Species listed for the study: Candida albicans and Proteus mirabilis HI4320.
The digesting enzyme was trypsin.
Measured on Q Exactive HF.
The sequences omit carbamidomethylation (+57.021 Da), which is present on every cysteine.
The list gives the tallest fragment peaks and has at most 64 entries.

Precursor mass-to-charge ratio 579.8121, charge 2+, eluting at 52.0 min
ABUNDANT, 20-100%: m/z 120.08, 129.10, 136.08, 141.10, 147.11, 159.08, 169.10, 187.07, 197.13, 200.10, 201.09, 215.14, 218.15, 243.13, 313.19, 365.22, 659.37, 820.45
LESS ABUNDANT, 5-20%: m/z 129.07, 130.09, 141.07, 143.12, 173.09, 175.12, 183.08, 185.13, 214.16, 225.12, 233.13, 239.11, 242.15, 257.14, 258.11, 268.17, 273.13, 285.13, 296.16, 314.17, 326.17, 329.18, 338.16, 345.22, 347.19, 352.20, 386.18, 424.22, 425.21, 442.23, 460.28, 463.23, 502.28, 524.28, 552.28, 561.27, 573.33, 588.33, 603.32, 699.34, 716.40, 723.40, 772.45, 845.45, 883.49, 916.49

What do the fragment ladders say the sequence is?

Precursor record: m/z 579.8121 | charge 2+ | neutral mass 1157.610 Da.

With water plus a proton (19.018) as the starting point, the y ladder from the C-terminus reads:
y1 147.11: +128.09 = K
y2 218.15: +71.04 = A
y3 365.22: +147.07 = F
y4 502.28: +137.06 = H
y5 603.32: +101.04 = T
y6 716.40: +113.08 = L/I
y7 845.45: +129.05 = E
y8 916.49: +71.04 = A
Mass difference, last y ion to MH+: 242.13 = possibly E + L/I, or K + N (order not shown)

From the N-terminus, the b series, with one proton (1.007) as its origin:
b2 243.13: +242.12 = possibly E + L/I, or K + N (order not shown)
b3 314.17: +71.04 = A

Result: [gap 242.12]AELTHFAK, incomplete where a mass is shown. L is written for L/I.

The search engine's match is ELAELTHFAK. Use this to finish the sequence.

EL weighs 242.127, for the gap of 242.12.
Peptide mass: 1157.608 Da (calculated).

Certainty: firm
Peaks accounted for: 147.11: y1 +K; 218.15: y2 +A; 365.22: y3 +F; 502.28: y4 +H; 603.32: y5 +T; 716.40: y6 +L; 845.45: y7 +E; 916.49: y8 +A; 243.13: b2 +EL; 314.17: b3 +A; 129.10: y1-H2O; 130.09: y1-NH3; 225.12: b2-H2O; 296.16: b3-H2O; 425.21: b4-H2O; 215.14: a2; 352.20: internal LTH; 386.18: internal THF; 120.08: F immonium
Apparently also in the isolation window: DAAQLAQLEAK, 2+, precursor 579.31. Ions: 187.07: b2; 258.11: b3; 347.19: y3; 460.28: y4; 588.33: y5; 659.37: y6; 772.45: y7